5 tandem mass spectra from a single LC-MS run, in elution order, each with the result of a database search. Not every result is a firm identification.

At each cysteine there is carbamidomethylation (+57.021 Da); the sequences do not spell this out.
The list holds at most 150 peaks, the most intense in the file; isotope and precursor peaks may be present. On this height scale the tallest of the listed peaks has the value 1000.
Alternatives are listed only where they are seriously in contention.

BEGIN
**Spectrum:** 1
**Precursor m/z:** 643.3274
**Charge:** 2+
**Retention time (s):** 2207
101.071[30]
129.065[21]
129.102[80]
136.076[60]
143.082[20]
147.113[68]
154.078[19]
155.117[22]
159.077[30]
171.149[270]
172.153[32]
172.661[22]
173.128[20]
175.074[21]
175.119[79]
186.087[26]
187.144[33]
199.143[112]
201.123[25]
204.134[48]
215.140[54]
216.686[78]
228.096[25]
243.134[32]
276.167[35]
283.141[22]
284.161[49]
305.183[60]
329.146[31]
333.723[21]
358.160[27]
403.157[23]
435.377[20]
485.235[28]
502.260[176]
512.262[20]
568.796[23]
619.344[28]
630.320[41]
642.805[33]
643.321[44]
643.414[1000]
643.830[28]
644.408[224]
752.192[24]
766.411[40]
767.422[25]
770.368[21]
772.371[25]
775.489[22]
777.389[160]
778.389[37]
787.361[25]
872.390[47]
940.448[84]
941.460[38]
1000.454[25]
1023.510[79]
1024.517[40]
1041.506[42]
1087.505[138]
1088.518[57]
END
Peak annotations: {"147.113": "y1 +K", "204.134": "y2 +G", "305.183": "y3 +T", "619.344": "y6 +NTV", "766.411": "y7 +F", "1087.505": "y10 +SSM[Oxidation]", "199.143": "b2 +VV", "129.102": "y1-H2O", "1023.510": "y10-CH4SO", "171.149": "a2", "643.321": "parent++", "172.153": "a2 13C", "1024.517": "y10-CH4SO 13C", "1088.518": "y10 13C"}
What it could be: {"VVSSM[Oxidation]FNTVTGK": "90%"}
Formula: C55H92N14O19S | Stretches of unproven order: S3-M5, N7-V9

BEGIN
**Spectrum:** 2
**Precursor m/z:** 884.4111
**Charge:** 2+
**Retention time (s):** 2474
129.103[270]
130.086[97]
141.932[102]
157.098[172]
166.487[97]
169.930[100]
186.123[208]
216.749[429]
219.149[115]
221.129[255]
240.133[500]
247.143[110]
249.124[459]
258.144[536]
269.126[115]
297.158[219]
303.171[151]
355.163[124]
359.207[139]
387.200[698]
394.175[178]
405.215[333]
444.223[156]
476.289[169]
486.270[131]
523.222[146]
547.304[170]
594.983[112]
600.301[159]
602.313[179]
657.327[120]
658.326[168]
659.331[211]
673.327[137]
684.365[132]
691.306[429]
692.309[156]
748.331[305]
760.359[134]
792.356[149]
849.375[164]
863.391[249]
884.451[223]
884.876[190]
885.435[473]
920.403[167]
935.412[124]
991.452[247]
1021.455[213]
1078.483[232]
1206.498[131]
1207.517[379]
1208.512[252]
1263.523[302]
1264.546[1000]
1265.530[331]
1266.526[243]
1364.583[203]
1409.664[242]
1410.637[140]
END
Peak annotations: -
What it could be: no confident match

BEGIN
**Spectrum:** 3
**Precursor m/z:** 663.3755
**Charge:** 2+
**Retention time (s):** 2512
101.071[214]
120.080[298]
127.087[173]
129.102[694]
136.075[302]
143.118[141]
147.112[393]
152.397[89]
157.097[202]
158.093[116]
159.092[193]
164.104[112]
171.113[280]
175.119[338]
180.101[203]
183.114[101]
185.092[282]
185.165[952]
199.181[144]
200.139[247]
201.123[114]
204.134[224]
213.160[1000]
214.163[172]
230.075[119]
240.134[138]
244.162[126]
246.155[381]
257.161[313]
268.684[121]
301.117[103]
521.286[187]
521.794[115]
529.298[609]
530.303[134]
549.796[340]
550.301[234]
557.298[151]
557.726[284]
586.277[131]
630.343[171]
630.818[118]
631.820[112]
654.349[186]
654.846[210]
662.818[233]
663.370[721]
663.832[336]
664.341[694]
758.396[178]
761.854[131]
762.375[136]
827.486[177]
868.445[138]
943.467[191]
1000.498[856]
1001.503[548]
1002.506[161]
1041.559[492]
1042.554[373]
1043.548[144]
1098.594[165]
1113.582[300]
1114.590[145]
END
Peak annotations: {"147.112": "y1 +K", "529.298": "y5", "630.343": "y6 +T", "758.396": "y7 +Q", "943.467": "y9 +GQ", "1000.498": "y10 +G", "1113.582": "y11 +I", "557.298": "y11++", "213.160": "b2 +VL", "129.102": "y1-H2O", "868.445": "y8-H2O", "185.165": "a2", "654.846": "parent-NH3++", "663.370": "parent++", "101.071": "imm Q", "214.163": "b2 13C", "530.303": "y5 13C", "1001.503": "y10 13C", "1002.506": "y10 13C2", "1114.590": "y11 13C"}
What it could be: {"VLIGGQQTPDGLK": "98%"}
Formula: C58H100N16O19 | Stretches of unproven order: V1-L2, G5-Q6, P9-L12

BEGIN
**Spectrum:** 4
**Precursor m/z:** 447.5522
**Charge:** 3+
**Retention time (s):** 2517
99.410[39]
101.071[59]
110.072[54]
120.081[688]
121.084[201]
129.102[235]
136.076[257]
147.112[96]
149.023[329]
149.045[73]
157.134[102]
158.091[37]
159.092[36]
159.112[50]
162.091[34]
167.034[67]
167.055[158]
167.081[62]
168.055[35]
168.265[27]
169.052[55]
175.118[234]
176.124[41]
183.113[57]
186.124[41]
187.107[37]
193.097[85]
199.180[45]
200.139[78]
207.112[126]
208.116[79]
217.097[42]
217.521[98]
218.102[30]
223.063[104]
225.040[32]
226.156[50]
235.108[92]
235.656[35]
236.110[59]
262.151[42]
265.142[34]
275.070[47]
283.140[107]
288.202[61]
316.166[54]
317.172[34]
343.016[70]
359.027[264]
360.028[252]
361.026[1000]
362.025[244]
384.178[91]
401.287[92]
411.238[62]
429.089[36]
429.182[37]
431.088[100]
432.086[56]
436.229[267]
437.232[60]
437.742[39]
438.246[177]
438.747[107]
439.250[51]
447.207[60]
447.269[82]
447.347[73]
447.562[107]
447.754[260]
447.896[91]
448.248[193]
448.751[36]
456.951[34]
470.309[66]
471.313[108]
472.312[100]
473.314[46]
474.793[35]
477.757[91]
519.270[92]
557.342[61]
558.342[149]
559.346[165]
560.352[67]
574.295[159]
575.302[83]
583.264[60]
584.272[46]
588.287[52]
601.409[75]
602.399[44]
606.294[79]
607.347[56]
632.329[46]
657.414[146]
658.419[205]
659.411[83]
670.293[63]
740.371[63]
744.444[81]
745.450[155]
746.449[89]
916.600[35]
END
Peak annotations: {"175.118": "y1 +R", "436.229": "y4 +GGF", "583.264": "y5 +M[Oxidation]", "670.293": "y6 +S", "384.178": "y7++ +P", "226.156": "b2 +KP", "411.238": "b4 +GQ", "574.295": "b5 +Y", "158.091": "y1-NH3", "519.270": "y5-CH4SO", "606.294": "y6-CH4SO", "740.371": "b7-H2O", "283.140": "int PGQ", "101.071": "imm Q", "120.081": "imm F", "136.076": "imm Y", "176.124": "y1 13C", "437.232": "y4 13C", "575.302": "b5 13C", "584.272": "y5 13C"}
What it could be: {"KPGQYPSM[Oxidation]GGFR": "95%"}
Formula: C59H89N17O17S | Stretches of unproven order: K1-P2, G3-Q4, G9-F11

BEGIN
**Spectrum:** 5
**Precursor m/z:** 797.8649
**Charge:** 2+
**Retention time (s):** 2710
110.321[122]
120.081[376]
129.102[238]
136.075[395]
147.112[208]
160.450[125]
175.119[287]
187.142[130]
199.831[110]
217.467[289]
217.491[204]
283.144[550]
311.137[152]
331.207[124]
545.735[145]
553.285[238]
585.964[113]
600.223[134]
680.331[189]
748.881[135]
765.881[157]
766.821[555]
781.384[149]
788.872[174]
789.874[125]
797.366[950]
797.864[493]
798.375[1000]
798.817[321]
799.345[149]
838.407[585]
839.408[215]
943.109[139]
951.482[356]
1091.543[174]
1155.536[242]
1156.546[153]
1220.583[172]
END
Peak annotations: {"175.119": "y1 +R", "331.207": "y3 +GV", "680.331": "y6 +GYE", "781.384": "y7 +T", "838.407": "y8 +G", "951.482": "y9 +L", "1155.536": "y11 +GM[Oxidation]", "311.137": "b2 +FY", "1091.543": "y11-CH4SO", "1220.583": "y12-CH4SO", "283.144": "a2", "788.872": "parent-H2O++", "797.864": "parent++", "120.081": "imm F", "136.075": "imm Y", "839.408": "y8 13C", "1156.546": "y11 13C"}
What it could be: {"FYEGM[Oxidation]LGTGYEGVR": "99%"}
Formula: C71H103N17O23S | Stretches of unproven order: F1-Y2, G4-M5, G9-E11, G12-V13

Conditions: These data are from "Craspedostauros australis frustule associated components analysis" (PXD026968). organism=Craspedostauros australis. Proteomic characterization of frustule associated components (FACs) from the fouling diatom Craspedostauros australis, to identify the polypeptide (caFAP1) that forms the cell wall coating. Anion-exchange purified FACs were analysed as gel bands, and the whole urea/DTT cell wall extract was analysed in gel pieces. Experimental condition: material: frustule (cell wall) extract. The digesting enzyme was trypsin. Analysis was carried out on Q Exactive HF.